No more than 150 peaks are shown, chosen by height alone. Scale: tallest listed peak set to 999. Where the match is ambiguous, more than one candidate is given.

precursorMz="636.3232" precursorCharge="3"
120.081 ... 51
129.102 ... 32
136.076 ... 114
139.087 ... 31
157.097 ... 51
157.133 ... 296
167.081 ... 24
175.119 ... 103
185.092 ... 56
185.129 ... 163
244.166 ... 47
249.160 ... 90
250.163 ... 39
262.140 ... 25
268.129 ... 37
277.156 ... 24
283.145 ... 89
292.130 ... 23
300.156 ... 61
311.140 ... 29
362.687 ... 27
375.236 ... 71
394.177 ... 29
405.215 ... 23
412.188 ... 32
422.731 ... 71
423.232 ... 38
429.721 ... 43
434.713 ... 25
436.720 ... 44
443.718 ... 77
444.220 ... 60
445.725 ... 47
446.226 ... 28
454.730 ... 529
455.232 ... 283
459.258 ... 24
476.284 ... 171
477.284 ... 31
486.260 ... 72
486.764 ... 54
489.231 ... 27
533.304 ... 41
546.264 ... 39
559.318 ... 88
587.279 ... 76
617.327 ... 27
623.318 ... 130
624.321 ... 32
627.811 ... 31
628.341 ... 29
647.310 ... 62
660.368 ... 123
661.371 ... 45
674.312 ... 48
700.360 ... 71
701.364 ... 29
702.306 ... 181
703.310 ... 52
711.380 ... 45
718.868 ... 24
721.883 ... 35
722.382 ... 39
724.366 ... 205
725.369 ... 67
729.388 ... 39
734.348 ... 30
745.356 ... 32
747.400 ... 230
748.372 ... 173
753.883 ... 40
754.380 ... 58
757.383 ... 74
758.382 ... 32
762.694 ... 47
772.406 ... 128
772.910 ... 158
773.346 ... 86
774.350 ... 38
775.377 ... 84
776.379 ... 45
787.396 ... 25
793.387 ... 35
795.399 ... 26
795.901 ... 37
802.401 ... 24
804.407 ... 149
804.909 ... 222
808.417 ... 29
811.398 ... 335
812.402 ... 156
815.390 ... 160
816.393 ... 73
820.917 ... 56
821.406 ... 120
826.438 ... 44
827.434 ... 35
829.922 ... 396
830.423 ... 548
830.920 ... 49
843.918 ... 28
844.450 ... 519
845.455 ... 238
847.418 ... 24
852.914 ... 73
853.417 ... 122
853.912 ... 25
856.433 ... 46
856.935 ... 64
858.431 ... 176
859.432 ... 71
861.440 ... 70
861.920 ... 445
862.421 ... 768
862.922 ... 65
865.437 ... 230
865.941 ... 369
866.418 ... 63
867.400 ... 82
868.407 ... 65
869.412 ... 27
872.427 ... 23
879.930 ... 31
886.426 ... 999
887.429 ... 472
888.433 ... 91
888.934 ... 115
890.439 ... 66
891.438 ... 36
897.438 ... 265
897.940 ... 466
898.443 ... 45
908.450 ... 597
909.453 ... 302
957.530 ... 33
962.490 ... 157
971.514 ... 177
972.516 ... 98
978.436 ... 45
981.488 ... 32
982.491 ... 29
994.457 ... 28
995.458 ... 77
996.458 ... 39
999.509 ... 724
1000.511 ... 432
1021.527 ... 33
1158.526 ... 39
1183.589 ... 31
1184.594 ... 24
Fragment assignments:
y1: 175.119
y3: 375.236
y4: 476.284
y5: 623.318
y6: 724.366
y6^2: 362.687
y7: 811.398
y8: 908.450
y8^2: 454.730
y9: 1021.527
y13^2: 753.883
y14^2: 804.407
y15^2: 861.920
y16^2: 897.438
b2: 185.129
b3: 300.156
b6: 628.341
b7: 757.383
b8: 886.426
b8^2: 443.718
b9: 999.509
b11: 1183.589
y4-17: 459.258
y5-64: 559.318
y6-64: 660.368
y7-64: 747.400
y7-18: 793.387
y8-64: 844.450
y8-18: 890.439
y8-64^2: 422.731
y8-18^2: 445.725
y9-64: 957.530
y13-64^2: 721.883
y14-64^2: 772.406
y14-18^2: 795.399
y15-64^2: 829.922
y15-18^2: 852.914
y16-64^2: 865.437
b8-18^2: 434.713
a2: 157.133
a7: 729.388
a8: 858.431
a9: 971.514
internal-PS-28: 157.097
internal-PS-18: 167.081
internal-PS: 185.092
internal-DTAR: 444.220
y8-64^2+i: 423.232
y8-18^2+i: 446.226
y8^2+i: 455.232
y4+i: 477.284
y5+i: 624.321
y6-64+i: 661.371
y13-64^2+i: 722.382
y6+i: 725.369
y13^2+i: 754.380
b7+i: 758.382
y14-64^2+i: 772.910
y14-18^2+i: 795.901
y14^2+i: 804.909
y7+i: 812.402
y15-64^2+i: 830.423
y15-64^2+2i: 830.920
y8-64+i: 845.455
y15-18^2+i: 853.417
y15-18^2+2i: 853.912
a8+i: 859.432
y15^2+i: 862.421
y15^2+2i: 862.922
y16-64^2+i: 865.941
b8+i: 887.429
b8+2i: 888.433
y8-18+i: 891.438
y16^2+i: 897.940
y16^2+2i: 898.443
y8+i: 909.453
a9+i: 972.516
b9+i: 1000.511
b11+i: 1184.594
Putative IDs:
- LADTAREELPSTM(ox)TSIR (99%)
Molecular formula: C78H135N23O30S
Matched intensity: 78%
Source protein: Uncharacterized protein (KIW84_073813, A0A9D4ZW25)
Position in protein: 137-153
Precursor neutral mass: 1905.948 Da
Stretches of unproven order: A5-R6, S15-I16
Likely co-fragmented peptide: FYTLTTGANER, charge 2, m/z 636.82; its peaks: b2 311.140, b3 412.188, y5 546.264, y6 647.310, y8 861.440, y9 962.490

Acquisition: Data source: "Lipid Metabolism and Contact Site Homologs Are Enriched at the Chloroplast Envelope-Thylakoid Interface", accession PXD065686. The sample material stems from Lathyrus oleraceus. Recorded for this sample: material: chloroplast membrane fraction; extract: sucrose gradient membrane fraction, in-gel tryptic digest. Cleavage enzyme: trypsin. Analysis was carried out on Orbitrap Eclipse.